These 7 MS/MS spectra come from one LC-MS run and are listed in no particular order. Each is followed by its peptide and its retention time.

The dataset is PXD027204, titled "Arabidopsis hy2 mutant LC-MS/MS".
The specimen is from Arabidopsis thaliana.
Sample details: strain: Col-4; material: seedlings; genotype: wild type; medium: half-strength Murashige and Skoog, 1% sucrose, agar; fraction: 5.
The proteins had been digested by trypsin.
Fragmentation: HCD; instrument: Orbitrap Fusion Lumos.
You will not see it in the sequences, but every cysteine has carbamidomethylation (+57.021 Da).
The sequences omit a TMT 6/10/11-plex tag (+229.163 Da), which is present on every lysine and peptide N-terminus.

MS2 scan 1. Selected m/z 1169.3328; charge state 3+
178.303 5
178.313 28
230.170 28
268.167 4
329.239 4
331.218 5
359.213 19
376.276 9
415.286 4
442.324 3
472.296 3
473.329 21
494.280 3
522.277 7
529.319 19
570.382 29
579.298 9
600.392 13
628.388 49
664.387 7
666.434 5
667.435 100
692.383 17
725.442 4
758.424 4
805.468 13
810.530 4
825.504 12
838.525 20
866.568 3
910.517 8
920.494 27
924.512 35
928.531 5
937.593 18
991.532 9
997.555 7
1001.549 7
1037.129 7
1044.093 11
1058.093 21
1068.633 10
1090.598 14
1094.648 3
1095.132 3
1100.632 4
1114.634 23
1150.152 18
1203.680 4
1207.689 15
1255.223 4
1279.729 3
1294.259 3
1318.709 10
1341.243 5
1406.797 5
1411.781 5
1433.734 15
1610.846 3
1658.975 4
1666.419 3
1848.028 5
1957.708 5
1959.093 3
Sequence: EYGLIDAVIDDGKPGLIAPIGDGTPPPK (confidence 99%)
Fragment matches:
178.303 5 unknown
178.313 28 unknown
230.170 28 intact tag
268.167 4 int. PGL
329.239 4 unknown
331.218 5 a1
359.213 19 b1
376.276 9 y1
415.286 4 int. GK
442.324 3 unknown
472.296 3 unknown
473.329 21 y2
494.280 3 a2
522.277 7 b2
529.319 19 unknown
570.382 29 y3
579.298 9 b3
600.392 13 unknown
628.388 49 unknown
664.387 7 a4
666.434 5 unknown
667.435 100 y4
692.383 17 b4
725.442 4 unknown
758.424 4 unknown
805.468 13 b5
810.530 4 unknown
825.504 12 y6
838.525 20 unknown
866.568 3 unknown
910.517 8 unknown
920.494 27 b6
924.512 35 b13^2
928.531 5 unknown
937.593 18 unknown
991.532 9 b7
997.555 7 y8
1001.549 7 b15^2
1037.129 7 y17^2
1044.093 11 unknown
1058.093 21 b16^2
1068.633 10 unknown
1090.598 14 b8
1094.648 3 y18^2
1095.132 3 unknown
1100.632 4 unknown
1114.634 23 b17^2
1150.152 18 b18^2
1203.680 4 b9
1207.689 15 y10
1255.223 4 b20^2
1279.729 3 unknown
1294.259 3 unknown
1318.709 10 b10
1341.243 5 b22^2
1406.797 5 unknown
1411.781 5 unknown
1433.734 15 b11
1610.846 3 unknown
1658.975 4 y15
1666.419 3 unknown
1848.028 5 b13
1957.708 5 unknown
1959.093 3 unknown
RT: 103.0 min

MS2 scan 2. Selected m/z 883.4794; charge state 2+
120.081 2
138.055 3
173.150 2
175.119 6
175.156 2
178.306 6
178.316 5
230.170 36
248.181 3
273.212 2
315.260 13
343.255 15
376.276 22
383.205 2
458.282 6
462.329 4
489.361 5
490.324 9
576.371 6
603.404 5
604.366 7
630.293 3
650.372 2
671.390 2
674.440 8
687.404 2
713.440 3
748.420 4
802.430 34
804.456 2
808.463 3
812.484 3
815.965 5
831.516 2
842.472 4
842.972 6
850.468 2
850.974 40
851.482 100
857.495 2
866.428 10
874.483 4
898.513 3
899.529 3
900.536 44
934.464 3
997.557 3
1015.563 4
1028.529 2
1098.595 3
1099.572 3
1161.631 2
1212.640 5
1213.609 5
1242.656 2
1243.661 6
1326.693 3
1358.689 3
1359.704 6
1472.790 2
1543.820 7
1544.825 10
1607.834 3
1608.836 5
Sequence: LFNM(ox)DPEANIK (confidence 99%)
Fragment matches:
120.081 2 immonium F
138.055 3 unknown
173.150 2 unknown
175.119 6 unknown
175.156 2 unknown
178.306 6 unknown
178.316 5 unknown
230.170 36 intact tag
248.181 3 unknown
273.212 2 unknown
315.260 13 a1
343.255 15 b1
376.276 22 y1
383.205 2 unknown
458.282 6 unknown
462.329 4 a2
489.361 5 y2
490.324 9 b2
576.371 6 a3
603.404 5 y3
604.366 7 b3
630.293 3 unknown
650.372 2 unknown
671.390 2 unknown
674.440 8 y4
687.404 2 b4-CH4SO
713.440 3 unknown
748.420 4 unknown
802.430 34 b5-CH4SO
804.456 2 unknown
808.463 3 unknown
812.484 3 unknown
815.965 5 unknown
831.516 2 unknown
842.472 4 unknown
842.972 6 unknown
850.468 2 unknown
850.974 40 unknown
851.482 100 prec-CH4SO^2
857.495 2 unknown
866.428 10 b5
874.483 4 prec-H2O^2
898.513 3 unknown
899.529 3 unknown
900.536 44 y6
934.464 3 unknown
997.557 3 y7-H2O
1015.563 4 y7
1028.529 2 b7-CH4SO
1098.595 3 y8-CH4SO
1099.572 3 unknown
1161.631 2 unknown
1212.640 5 y9-CH4SO
1213.609 5 b9-CH4SO
1242.656 2 unknown
1243.661 6 unknown
1326.693 3 b10-CH4SO
1358.689 3 unknown
1359.704 6 y10-CH4SO
1472.790 2 unknown
1543.820 7 unknown
1544.825 10 unknown
1607.834 3 unknown
1608.836 5 unknown
RT: 73.4 min

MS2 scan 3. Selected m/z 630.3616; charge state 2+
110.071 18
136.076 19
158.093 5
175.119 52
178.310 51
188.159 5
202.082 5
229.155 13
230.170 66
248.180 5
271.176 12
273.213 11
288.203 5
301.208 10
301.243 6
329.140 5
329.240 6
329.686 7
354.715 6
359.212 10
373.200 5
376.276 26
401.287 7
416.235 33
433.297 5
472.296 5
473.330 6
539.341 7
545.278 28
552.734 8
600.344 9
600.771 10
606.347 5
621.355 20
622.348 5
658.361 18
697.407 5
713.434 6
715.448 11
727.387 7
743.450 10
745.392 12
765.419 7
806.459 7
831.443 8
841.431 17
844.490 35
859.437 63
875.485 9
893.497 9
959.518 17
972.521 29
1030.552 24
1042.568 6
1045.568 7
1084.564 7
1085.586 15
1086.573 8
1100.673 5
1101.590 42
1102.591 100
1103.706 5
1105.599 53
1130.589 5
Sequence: ADEISNIIR (confidence 99%)
Fragment matches:
110.071 18 unknown
136.076 19 unknown
158.093 5 y1-NH3
175.119 52 y1
178.310 51 unknown
188.159 5 unknown
202.082 5 unknown
229.155 13 unknown
230.170 66 intact tag
248.180 5 unknown
271.176 12 y2-NH3
273.213 11 a1
288.203 5 y2
301.208 10 b1
301.243 6 unknown
329.140 5 unknown
329.240 6 unknown
329.686 7 unknown
354.715 6 unknown
359.212 10 unknown
373.200 5 unknown
376.276 26 unknown
401.287 7 y3
416.235 33 b2
433.297 5 unknown
472.296 5 unknown
473.330 6 unknown
539.341 7 unknown
545.278 28 b3
552.734 8 unknown
600.344 9 unknown
600.771 10 unknown
606.347 5 unknown
621.355 20 prec-H2O^2
622.348 5 unknown
658.361 18 b4
697.407 5 unknown
713.434 6 unknown
715.448 11 y6
727.387 7 b5-H2O
743.450 10 unknown
745.392 12 b5
765.419 7 unknown
806.459 7 unknown
831.443 8 a6
841.431 17 b6-H2O
844.490 35 y7
859.437 63 b6
875.485 9 unknown
893.497 9 unknown
959.518 17 y8
972.521 29 b7
1030.552 24 unknown
1042.568 6 unknown
1045.568 7 unknown
1084.564 7 unknown
1085.586 15 unknown
1086.573 8 unknown
1100.673 5 unknown
1101.590 42 unknown
1102.591 100 unknown
1103.706 5 unknown
1105.599 53 unknown
1130.589 5 unknown
RT: 65.9 min

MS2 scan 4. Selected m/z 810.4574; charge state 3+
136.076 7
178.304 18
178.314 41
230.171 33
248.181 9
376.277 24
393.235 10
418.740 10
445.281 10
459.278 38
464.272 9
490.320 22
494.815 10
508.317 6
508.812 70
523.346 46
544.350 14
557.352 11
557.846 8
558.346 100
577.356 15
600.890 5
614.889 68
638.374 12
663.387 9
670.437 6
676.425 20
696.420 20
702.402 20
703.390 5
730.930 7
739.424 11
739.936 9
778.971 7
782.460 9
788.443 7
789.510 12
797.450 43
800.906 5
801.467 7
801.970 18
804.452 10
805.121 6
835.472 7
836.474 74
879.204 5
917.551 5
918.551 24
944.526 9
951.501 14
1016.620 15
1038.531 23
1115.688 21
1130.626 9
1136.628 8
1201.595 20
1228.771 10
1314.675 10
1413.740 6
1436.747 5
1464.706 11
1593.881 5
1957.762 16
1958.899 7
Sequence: SKNEVVIYSDPTDFK (confidence 99%)
Fragment matches:
136.076 7 immonium Y
178.304 18 unknown
178.314 41 unknown
230.171 33 intact tag
248.181 9 unknown
376.277 24 y1
393.235 10 unknown
418.740 10 y5^2
445.281 10 unknown
459.278 38 b4^2
464.272 9 unknown
490.320 22 unknown
494.815 10 unknown
508.317 6 unknown
508.812 70 b5^2
523.346 46 y2
544.350 14 unknown
557.352 11 unknown
557.846 8 unknown
558.346 100 b6^2
577.356 15 unknown
600.890 5 unknown
614.889 68 b7^2
638.374 12 y3
663.387 9 unknown
670.437 6 unknown
676.425 20 unknown
696.420 20 b8^2
702.402 20 unknown
703.390 5 unknown
730.930 7 b9-H2O^2
739.424 11 y4
739.936 9 b9^2
778.971 7 unknown
782.460 9 unknown
788.443 7 b10-H2O^2
789.510 12 unknown
797.450 43 b10^2
800.906 5 unknown
801.467 7 unknown
801.970 18 unknown
804.452 10 prec-H2O^3
805.121 6 unknown
835.472 7 unknown
836.474 74 y5
879.204 5 unknown
917.551 5 b4
918.551 24 unknown
944.526 9 unknown
951.501 14 y6
1016.620 15 b5
1038.531 23 y7
1115.688 21 b6
1130.626 9 unknown
1136.628 8 unknown
1201.595 20 y8
1228.771 10 b7
1314.675 10 y9
1413.740 6 y10
1436.747 5 unknown
1464.706 11 unknown
1593.881 5 b10
1957.762 16 unknown
1958.899 7 unknown
RT: 72.4 min

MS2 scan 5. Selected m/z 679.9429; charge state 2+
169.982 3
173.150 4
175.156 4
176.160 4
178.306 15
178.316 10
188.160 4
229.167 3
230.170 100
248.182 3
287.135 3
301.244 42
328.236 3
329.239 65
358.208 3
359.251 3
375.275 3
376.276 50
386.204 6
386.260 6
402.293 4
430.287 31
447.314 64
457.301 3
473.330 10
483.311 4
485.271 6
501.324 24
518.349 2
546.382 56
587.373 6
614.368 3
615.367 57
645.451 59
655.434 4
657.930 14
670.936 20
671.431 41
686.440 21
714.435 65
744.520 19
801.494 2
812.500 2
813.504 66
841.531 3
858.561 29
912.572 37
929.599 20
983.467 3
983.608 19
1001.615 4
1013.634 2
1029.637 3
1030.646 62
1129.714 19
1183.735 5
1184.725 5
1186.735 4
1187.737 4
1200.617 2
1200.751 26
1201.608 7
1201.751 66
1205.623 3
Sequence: VTANVVVAK (confidence 99%)
Fragment matches:
169.982 3 unknown
173.150 4 unknown
175.156 4 unknown
176.160 4 unknown
178.306 15 unknown
178.316 10 unknown
188.160 4 unknown
229.167 3 unknown
230.170 100 intact tag
248.182 3 unknown
287.135 3 int. TAN
301.244 42 a1
328.236 3 unknown
329.239 65 b1
358.208 3 unknown
359.251 3 y1-NH3
375.275 3 unknown
376.276 50 y1
386.204 6 int. TANV
386.260 6 unknown
402.293 4 a2
430.287 31 b2
447.314 64 y2
457.301 3 unknown
473.330 10 a3
483.311 4 b3-H2O
485.271 6 unknown
501.324 24 b3
518.349 2 unknown
546.382 56 y3
587.373 6 a4
614.368 3 unknown
615.367 57 b4
645.451 59 y4
655.434 4 unknown
657.930 14 unknown
670.936 20 prec-H2O^2
671.431 41 prec-NH3^2
686.440 21 a5
714.435 65 b5
744.520 19 y5
801.494 2 unknown
812.500 2 unknown
813.504 66 b6
841.531 3 y6-NH3
858.561 29 y6
912.572 37 b7
929.599 20 y7
983.467 3 unknown
983.608 19 b8
1001.615 4 unknown
1013.634 2 unknown
1029.637 3 unknown
1030.646 62 y8
1129.714 19 unknown
1183.735 5 unknown
1184.725 5 unknown
1186.735 4 unknown
1187.737 4 unknown
1200.617 2 unknown
1200.751 26 unknown
1201.608 7 unknown
1201.751 66 unknown
1205.623 3 unknown
RT: 49.9 min

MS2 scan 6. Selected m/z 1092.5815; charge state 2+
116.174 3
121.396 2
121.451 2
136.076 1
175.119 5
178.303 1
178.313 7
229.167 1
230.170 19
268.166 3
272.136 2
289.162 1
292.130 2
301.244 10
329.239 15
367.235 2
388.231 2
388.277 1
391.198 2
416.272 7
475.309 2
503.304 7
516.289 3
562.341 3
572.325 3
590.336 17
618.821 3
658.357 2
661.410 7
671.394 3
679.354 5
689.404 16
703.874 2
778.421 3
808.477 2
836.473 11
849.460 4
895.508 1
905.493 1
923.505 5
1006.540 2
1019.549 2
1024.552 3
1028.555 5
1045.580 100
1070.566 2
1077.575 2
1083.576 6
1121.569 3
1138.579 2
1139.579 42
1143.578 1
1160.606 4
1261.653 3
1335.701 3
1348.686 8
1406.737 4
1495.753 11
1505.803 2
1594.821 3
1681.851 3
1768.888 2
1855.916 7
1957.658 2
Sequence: VSSSVFSTDPVAVYQVNR (confidence 99%)
Fragment matches:
116.174 3 unknown
121.396 2 unknown
121.451 2 unknown
136.076 1 immonium Y
175.119 5 y1
178.303 1 unknown
178.313 7 unknown
229.167 1 unknown
230.170 19 intact tag
268.166 3 int. PVA
272.136 2 y2-NH3
289.162 1 y2
292.130 2 int. YQ
301.244 10 a1
329.239 15 b1
367.235 2 int. PVAV
388.231 2 y3
388.277 1 a2
391.198 2 int. VYQ
416.272 7 b2
475.309 2 a3
503.304 7 b3
516.289 3 y4
562.341 3 a4
572.325 3 b4-H2O
590.336 17 b4
618.821 3 unknown
658.357 2 int. PVAVYQ
661.410 7 a5
671.394 3 b5-H2O
679.354 5 y5
689.404 16 b5
703.874 2 unknown
778.421 3 y6
808.477 2 a6
836.473 11 b6
849.460 4 y7
895.508 1 a7
905.493 1 b7-H2O
923.505 5 b7
1006.540 2 b8-H2O
1019.549 2 unknown
1024.552 3 b8
1028.555 5 y9-NH3
1045.580 100 y9
1070.566 2 unknown
1077.575 2 unknown
1083.576 6 prec-H2O^2
1121.569 3 b9-H2O
1138.579 2 unknown
1139.579 42 b9
1143.578 1 y10-NH3
1160.606 4 y10
1261.653 3 y11
1335.701 3 b11
1348.686 8 y12
1406.737 4 b12
1495.753 11 y13
1505.803 2 b13
1594.821 3 y14
1681.851 3 y15
1768.888 2 y16
1855.916 7 y17
1957.658 2 unknown
RT: 85.1 min

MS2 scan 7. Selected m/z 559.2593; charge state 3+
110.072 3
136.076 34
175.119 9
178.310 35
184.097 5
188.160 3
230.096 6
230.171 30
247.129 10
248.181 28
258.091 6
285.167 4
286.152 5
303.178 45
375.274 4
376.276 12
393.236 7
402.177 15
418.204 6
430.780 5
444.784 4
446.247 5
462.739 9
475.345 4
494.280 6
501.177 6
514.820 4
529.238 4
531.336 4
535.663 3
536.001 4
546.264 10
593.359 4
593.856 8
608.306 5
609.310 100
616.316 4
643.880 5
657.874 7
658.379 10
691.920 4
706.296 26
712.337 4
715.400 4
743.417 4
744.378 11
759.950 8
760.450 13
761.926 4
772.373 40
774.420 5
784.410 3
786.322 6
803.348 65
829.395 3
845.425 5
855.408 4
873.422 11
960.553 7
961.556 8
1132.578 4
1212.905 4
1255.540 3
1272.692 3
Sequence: YTDYTPCQDQR (confidence 99%)
Fragment matches:
110.072 3 unknown
136.076 34 immonium Y
175.119 9 y1
178.310 35 unknown
184.097 5 unknown
188.160 3 unknown
230.096 6 int. PC-CO
230.171 30 intact tag
247.129 10 unknown
248.181 28 unknown
258.091 6 int. PC
285.167 4 y2-H2O
286.152 5 y2-NH3
303.178 45 y2
375.274 4 unknown
376.276 12 unknown
393.236 7 b1
402.177 15 y6^2
418.204 6 y3
430.780 5 unknown
444.784 4 unknown
446.247 5 unknown
462.739 9 unknown
475.345 4 unknown
494.280 6 b2
501.177 6 int. PCQD
514.820 4 unknown
529.238 4 y4-NH3
531.336 4 unknown
535.663 3 unknown
536.001 4 unknown
546.264 10 y4
593.359 4 unknown
593.856 8 unknown
608.306 5 unknown
609.310 100 b3
616.316 4 unknown
643.880 5 unknown
657.874 7 unknown
658.379 10 unknown
691.920 4 unknown
706.296 26 y5
712.337 4 unknown
715.400 4 unknown
743.417 4 unknown
744.378 11 a4
759.950 8 unknown
760.450 13 unknown
761.926 4 unknown
772.373 40 b4
774.420 5 unknown
784.410 3 unknown
786.322 6 y6-NH3
803.348 65 y6
829.395 3 unknown
845.425 5 a5
855.408 4 b5-H2O
873.422 11 b5
960.553 7 unknown
961.556 8 unknown
1132.578 4 unknown
1212.905 4 unknown
1255.540 3 unknown
1272.692 3 unknown
RT: 33.9 min